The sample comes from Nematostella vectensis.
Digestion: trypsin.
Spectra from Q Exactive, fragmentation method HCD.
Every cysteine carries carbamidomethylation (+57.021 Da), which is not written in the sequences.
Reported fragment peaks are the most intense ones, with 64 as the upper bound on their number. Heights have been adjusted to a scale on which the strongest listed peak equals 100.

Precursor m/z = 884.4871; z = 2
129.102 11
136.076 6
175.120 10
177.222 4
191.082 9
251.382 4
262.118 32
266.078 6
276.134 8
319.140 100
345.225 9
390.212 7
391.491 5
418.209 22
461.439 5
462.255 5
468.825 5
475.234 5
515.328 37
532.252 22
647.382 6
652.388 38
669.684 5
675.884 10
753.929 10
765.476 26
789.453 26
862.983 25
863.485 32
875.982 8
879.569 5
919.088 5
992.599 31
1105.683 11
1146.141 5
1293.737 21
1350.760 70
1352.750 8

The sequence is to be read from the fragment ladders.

Precursor: m/z 884.4871; charge: 2+; neutral mass: 1766.960 Da.

We read the y series from the C-terminus, starting from water plus a proton (19.018):
y1 175.120: +156.102 = R
y3 345.225: +170.105 = possibly A + V, or G + L/I (order not shown)
y5 515.328: +170.103 = possibly A + V, or G + L/I (order not shown)
y6 652.388: +137.060 = H
y7 765.476: +113.088 = L/I
y9 992.599: +227.123 = possibly A + R, or L/I + N, or Q + V (order not shown)
y10 1105.683: +113.084 = L/I
y12 1293.737: +188.054 = possibly G + M (order not shown)
y13 1350.760: +57.023 = G
Last y ion to whole peptide (MH+): 417.21 = residues left unassigned

b series (read from the N-terminus; start 1.007, a proton):
b1 191.082: +190.075 = F with the terminal +43.01
b2 262.118: +71.036 = A
b3 319.140: +57.022 = G
b4 418.209: +99.069 = V
b5 475.234: +57.025 = G
b6 532.252: +57.018 = G

Across the two ladders, b 532.252 to the complement of y 1105.683: 131.04 = M

Putting the steps together: [+43.0058]-FAGVGGML<gap 227.123>LH<gap 170.103><gap 170.105>R. This is not a full sequence. Read L as L or I.

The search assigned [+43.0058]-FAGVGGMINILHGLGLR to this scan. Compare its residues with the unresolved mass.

The gap of 227.123 is NI, calculated 227.127.
The gap of 170.103 is GL, calculated 170.106.
The gap of 170.105 is GL, calculated 170.106.
Total: 1766.961 Da calculated, 1766.960 Da from the precursor.

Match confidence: probable, 90%
Annotation: 175.120 (y1), 191.082 (b1), 262.118 (b2), 319.140 (b3), 345.225 (y3), 390.212 (a4), 418.209 (b4), 475.234 (b5), 515.328 (y5), 532.252 (b6), 647.382 (y12(2+)), 652.388 (y6), 675.884 (y13(2+)), 753.929 (y15(2+)), 765.476 (y7), 789.453 (y16(2+)), 875.982 (precursor-NH3(2+)), 992.599 (y9), 1105.683 (y10), 1293.737 (y12), 1350.760 (y13)